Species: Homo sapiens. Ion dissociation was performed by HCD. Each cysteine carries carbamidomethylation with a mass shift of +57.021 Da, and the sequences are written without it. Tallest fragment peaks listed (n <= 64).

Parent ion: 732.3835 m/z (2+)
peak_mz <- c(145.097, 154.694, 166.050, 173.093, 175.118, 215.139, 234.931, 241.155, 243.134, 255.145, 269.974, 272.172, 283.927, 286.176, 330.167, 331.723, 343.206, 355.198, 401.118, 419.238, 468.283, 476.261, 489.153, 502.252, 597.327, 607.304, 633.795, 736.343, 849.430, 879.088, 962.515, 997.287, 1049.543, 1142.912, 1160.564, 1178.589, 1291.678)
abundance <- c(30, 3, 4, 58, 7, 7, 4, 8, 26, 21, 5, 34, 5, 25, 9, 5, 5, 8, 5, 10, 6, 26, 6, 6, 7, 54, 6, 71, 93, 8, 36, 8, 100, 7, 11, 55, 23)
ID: TALESLIEMGFPR
ID confidence: 0.99
Mods: none
Mass error: +2.4 ppm
Intensity explained: 88%
Bond coverage: 11 of 12
Protein match: UBX domain-containing protein 1 (UBXN1, Q04323)
Species: Homo sapiens
Order not fixed by the main ion series: T1-A2
Identified fragments: a2+ at 145.097; b2+ at 173.093; y1+ at 175.118; internal LE-CO at 215.139; internal LE at 243.134; y2-NH3+ at 255.145; y2+ at 272.172; b3+ at 286.176; internal LES at 330.167; y3+ at 419.238; y4+ at 476.261; b5+ at 502.252; b6-H2O+ at 597.327; y5+ at 607.304; y6+ at 736.343; y7+ at 849.430; y8+ at 962.515; y9+ at 1049.543; y10-H2O+ at 1160.564; y10+ at 1178.589; y11+ at 1291.678